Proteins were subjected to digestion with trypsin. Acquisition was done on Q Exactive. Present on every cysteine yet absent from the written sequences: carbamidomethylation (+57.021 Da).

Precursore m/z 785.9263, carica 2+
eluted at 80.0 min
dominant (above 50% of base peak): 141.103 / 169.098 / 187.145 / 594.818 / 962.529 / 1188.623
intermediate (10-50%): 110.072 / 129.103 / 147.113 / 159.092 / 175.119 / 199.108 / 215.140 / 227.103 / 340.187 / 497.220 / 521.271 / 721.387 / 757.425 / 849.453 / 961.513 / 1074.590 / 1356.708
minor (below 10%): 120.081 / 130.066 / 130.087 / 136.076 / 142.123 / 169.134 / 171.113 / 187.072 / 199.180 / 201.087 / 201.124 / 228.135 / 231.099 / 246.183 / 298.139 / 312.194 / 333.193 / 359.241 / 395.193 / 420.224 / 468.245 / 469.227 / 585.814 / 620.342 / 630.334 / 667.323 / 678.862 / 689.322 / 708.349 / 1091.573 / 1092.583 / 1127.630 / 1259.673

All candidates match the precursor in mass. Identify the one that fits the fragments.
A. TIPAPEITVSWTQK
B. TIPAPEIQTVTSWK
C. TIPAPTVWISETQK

Option B.

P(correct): 0.99
Fragment annotation: y10++ = 594.82 | a2 = 187.15 | int PA = 169.10 | y10 = 1188.62 | int PA-CO = 141.10 | y8 = 962.53 | int PE = 227.10 | y12 = 1356.71 | b2 = 215.14 | y1-H2O = 129.10 | y7 = 849.45 | int PE-CO = 199.11 | imm(W) = 159.09 | y1 = 147.11 | y6 = 721.39 | int PEI = 340.19 | y4 = 521.27 | y12++ = 678.86 | int TV = 201.12 | y9 13C = 1092.58 | y9 = 1091.57 | y5 = 620.34 | y11++ = 630.33 | int PAPE = 395.19 | int PEIQ = 468.25 | y10-H2O++ = 585.81 | y11 = 1259.67 | y2 = 333.19 | b3 = 312.19 | int APE = 298.14 | y3 = 420.22 | y1-NH3 = 130.09